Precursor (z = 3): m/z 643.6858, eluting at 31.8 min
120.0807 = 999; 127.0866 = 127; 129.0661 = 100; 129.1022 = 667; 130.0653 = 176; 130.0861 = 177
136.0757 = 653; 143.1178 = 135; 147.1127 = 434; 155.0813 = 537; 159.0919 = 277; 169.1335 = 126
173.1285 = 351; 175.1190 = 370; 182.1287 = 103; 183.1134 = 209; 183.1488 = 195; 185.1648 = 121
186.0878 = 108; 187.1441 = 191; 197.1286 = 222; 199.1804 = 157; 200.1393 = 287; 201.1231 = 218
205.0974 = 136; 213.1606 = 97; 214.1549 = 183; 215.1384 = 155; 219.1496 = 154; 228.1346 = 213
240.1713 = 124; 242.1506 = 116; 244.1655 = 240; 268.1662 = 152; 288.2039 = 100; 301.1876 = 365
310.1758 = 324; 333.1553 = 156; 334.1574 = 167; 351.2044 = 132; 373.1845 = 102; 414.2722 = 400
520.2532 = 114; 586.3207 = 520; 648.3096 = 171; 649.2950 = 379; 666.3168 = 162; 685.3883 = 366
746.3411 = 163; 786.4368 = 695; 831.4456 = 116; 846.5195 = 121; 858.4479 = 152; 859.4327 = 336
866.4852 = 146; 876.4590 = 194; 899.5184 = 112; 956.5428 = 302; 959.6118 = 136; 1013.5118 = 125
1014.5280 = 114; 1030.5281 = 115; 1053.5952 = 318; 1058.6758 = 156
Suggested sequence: QLGTHEPLPGITVGDIGPK
Confidence: 0.99
Other contenders: none
Calculated monoisotopic mass: 1928.0367 Da
Precursor error: -0.6 ppm
Bond coverage: 12 of 18
Matched peaks: 147.1127 is y1; 244.1655 is y2; 301.1876 is y3; 414.2722 is y4; 586.3207 is y6; 685.3883 is y7; 786.4368 is y8; 899.5184 is y9; 956.5428 is y10; 1053.5952 is y11; 242.1506 is b2; 666.3168 is b6; 876.4590 is b8; 1030.5281 is b10; 129.1022 is y1-H2O; 130.0861 is y1-NH3; 520.2532 is b5-NH3; 648.3096 is b6-H2O; 649.2950 is b6-NH3; 746.3411 is b7-NH3; 373.1845 is b7-H2O 2+; 858.4479 is b8-H2O; 859.4327 is b8-NH3; 1013.5118 is b10-NH3; 214.1549 is a2; 127.0866 is PG-CO internal; 155.0813 is PG internal; 173.1285 is TV-CO internal; 183.1134 is TV-H2O internal; 187.1441 is IT-CO internal; 197.1286 is IT-H2O internal; 201.1231 is TV internal; 215.1384 is IT internal; 268.1662 is LPG internal

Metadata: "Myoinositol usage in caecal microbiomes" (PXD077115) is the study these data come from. Material from Gallus gallus was analysed. Experimental condition: material: enrichment culture cell pellet from caecal digesta; treatment: 13C-labelled myo-inositol, 1 mM; dose: 1 mM; time: 8 hour incubation; medium: anaerobic minimal medium, 39 °C. Proteolytic enzyme: trypsin. Acquisition: HCD on Q Exactive HF.